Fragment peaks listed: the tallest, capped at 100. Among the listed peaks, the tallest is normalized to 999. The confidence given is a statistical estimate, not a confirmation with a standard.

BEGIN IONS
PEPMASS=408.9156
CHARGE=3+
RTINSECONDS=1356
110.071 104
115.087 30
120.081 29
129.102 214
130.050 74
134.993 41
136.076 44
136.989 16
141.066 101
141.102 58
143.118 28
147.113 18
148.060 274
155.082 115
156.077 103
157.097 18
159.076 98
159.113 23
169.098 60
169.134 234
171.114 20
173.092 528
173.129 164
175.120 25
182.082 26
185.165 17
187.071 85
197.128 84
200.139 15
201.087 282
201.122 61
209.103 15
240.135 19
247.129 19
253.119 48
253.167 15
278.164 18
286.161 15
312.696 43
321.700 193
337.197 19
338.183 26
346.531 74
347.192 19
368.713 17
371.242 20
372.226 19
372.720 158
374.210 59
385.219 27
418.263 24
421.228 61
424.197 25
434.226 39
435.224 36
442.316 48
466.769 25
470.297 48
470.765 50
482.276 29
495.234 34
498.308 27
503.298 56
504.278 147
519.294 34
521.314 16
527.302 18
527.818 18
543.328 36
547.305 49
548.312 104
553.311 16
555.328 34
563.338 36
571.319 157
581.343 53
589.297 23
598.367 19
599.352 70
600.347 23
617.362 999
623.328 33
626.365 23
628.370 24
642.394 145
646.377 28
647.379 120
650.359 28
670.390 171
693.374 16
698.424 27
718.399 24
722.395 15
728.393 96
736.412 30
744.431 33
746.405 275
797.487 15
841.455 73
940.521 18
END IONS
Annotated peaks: 110.071 imm(H), 143.118 a2, 156.077 y1, 171.114 b2, 385.219 y3, 498.308 y4, 527.818 y9^2, 563.338 y10^2, 628.370 b6, 698.424 y6, 797.487 y7
Match: VAEKVTVITKH (confidence 90%)
Mods: none
Elemental formula: C55H97N15O16
Bonds covered: 8 of 10
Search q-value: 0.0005
Precursor neutral mass: 1223.725 Da
Order not fixed by the main ion series: E3-K4, T9-K10

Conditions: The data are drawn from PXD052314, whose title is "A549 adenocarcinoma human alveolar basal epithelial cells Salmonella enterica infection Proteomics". Species listed for the study: Escherichia coli and Homo sapiens. Sample details: strain: A549; material: cells. Take into account that no protease digestion was applied to these peptides. Fragmentation by HCD; spectra measured on Orbitrap Exploris 480.